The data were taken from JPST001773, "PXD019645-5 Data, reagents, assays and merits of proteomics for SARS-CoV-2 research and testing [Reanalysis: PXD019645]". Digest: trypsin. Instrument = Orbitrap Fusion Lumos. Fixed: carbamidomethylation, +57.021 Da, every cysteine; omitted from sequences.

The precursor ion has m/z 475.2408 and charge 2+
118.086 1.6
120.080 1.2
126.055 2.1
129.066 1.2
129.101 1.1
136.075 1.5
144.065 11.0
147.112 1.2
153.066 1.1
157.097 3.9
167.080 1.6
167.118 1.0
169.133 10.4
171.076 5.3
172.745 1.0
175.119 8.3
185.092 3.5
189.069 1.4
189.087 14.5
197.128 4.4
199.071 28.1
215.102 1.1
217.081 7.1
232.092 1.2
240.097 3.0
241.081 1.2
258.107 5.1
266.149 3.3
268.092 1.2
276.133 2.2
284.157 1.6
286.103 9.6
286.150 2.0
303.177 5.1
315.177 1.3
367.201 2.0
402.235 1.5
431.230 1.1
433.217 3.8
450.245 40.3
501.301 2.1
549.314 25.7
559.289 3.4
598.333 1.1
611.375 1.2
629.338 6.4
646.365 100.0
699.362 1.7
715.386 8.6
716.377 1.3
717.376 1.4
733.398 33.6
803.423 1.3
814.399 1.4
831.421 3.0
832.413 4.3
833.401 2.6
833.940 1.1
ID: DTSPVFQR
Assignment confidence: firm, 99%
PTMs: none | Elemental formula: C41H64N12O14 | Precursor mass error: +0.6 ppm | Matched intensity: 81% | Residues the ladder does not order: D1-T2
Assignments: 120.080 is immonium F, 157.097 is internal SP-CO, 167.080 is internal SP-H2O, 169.133 is internal PV-CO, 175.119 is y1, 185.092 is internal SP, 189.087 is a2, 197.128 is internal PV, 199.071 is b2-H2O, 217.081 is b2, 276.133 is internal FQ, 286.103 is b3-H2O, 286.150 is y2-NH3, 303.177 is y2, 367.201 is y6 2+, 431.230 is internal SPVF, 433.217 is y3-NH3, 450.245 is y3, 549.314 is y4, 629.338 is y5-NH3, 646.365 is y5, 715.386 is y6-H2O, 716.377 is y6-NH3, 733.398 is y6